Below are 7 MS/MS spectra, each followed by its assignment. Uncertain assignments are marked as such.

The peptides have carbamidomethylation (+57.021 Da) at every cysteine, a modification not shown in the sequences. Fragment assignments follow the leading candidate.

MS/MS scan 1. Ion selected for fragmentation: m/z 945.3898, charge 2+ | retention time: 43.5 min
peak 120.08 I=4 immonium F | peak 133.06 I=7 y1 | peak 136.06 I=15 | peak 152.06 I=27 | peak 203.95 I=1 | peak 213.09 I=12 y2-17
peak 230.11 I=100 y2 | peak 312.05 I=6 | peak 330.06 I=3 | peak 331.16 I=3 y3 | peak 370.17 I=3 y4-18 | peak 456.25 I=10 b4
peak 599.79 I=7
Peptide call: EGLRPGDTTS[+79.9663]TFCGTPN, 30%; else EGLRPGDTTST[+79.9663]FCGTPN, 20%; else EGLRPGDT[+79.9663]TSTFCGTPN, 15%; else EGLRPGDTT[+79.9663]STFCGTPN, 15%; else anything else, 20%

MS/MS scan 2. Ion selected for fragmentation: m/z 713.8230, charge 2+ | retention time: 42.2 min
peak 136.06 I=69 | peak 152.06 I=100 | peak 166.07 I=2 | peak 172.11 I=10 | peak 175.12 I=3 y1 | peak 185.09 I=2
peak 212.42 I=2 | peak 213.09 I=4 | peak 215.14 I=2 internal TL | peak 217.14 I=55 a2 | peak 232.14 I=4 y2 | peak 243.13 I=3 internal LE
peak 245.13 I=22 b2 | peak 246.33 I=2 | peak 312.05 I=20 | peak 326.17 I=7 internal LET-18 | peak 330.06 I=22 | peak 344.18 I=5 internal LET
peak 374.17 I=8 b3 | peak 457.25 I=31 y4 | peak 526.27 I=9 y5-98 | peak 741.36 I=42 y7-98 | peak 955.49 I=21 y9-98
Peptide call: MLETLSQS[+79.9663]PQGR, 80%; else MLETLS[+79.9663]QSPQGR, 5%; else anything else, 15%

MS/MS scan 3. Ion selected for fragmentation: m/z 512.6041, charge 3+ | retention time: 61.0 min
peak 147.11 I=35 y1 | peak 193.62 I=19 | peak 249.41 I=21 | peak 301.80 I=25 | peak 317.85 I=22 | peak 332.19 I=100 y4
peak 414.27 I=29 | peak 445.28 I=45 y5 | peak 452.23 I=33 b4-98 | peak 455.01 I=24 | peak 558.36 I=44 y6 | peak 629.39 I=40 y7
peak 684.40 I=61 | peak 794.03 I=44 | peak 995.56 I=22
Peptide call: S[+79.9663]PERPFLAILGGAK, 90%

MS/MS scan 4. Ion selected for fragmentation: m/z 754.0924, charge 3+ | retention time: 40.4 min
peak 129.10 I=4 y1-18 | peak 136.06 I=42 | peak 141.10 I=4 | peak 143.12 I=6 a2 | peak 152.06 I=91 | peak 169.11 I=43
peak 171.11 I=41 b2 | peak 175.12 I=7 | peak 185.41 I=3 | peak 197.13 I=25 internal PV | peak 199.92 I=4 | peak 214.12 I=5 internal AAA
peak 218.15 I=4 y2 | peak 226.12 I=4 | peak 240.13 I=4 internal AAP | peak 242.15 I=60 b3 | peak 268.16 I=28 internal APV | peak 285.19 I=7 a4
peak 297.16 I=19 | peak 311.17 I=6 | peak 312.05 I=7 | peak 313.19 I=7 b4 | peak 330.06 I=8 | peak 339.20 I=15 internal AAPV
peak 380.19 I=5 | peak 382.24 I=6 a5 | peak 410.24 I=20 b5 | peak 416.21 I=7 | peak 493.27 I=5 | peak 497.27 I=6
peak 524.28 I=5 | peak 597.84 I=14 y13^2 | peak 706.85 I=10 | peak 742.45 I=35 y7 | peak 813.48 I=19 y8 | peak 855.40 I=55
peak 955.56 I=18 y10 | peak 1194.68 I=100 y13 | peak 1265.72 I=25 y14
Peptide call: VAAAPVAAATTAAPAAAAAPAKVEAK, 90%

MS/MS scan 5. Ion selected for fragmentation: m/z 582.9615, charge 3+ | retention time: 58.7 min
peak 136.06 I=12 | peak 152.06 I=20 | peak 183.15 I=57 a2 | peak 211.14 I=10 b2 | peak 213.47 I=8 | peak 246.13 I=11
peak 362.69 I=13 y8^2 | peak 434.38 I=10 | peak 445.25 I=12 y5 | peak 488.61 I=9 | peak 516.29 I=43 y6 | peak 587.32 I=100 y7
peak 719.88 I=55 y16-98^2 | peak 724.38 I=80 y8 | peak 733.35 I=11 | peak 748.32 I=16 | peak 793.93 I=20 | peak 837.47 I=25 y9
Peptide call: PLGS[+79.9663]GGFTLLHAAAAAGR, 70%; else PLGSGGFT[+79.9663]LLHAAAAAGR, 20%

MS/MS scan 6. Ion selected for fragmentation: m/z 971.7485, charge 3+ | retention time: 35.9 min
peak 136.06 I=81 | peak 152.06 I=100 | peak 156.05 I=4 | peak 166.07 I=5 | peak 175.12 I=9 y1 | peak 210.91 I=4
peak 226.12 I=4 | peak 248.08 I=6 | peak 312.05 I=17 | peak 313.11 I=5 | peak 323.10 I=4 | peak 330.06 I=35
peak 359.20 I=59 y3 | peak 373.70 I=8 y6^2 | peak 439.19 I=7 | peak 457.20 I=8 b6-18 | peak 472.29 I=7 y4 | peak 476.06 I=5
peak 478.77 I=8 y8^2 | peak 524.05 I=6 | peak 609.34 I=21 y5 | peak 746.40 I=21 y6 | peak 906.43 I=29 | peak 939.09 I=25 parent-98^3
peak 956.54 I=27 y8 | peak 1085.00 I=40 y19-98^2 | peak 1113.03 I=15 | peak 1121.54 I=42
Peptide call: SGSGSVGN[+0.9840]GSSRY[+79.9663]S[+79.9663]PSQNSPIHHIPSR, 65%; else SGSGSVGNGSSRYS[+79.9663]PSQNS[+79.9663]PIHHIPSR with an M+1 precursor, 5%; else anything else, 30%

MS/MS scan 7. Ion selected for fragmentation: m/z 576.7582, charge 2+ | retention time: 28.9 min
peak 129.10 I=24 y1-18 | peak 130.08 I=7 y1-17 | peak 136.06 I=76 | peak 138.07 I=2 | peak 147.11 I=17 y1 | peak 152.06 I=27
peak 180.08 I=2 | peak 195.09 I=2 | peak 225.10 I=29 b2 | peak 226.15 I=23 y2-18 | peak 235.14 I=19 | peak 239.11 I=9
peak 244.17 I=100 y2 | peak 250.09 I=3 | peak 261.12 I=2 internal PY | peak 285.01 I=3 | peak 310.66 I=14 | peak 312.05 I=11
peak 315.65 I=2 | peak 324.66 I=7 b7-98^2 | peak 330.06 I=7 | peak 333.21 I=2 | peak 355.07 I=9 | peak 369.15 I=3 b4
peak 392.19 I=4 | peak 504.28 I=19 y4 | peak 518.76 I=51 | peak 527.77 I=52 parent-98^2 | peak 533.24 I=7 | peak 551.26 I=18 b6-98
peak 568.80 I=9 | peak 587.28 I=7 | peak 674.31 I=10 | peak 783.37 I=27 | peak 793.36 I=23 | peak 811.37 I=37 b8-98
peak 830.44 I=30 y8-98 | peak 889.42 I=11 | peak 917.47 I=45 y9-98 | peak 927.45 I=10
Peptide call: HSGSIS[+79.9663]PYPK, 95%

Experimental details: The biological source of the sample is Homo sapiens. Digestion protease: trypsin. Run on Q Exactive Plus.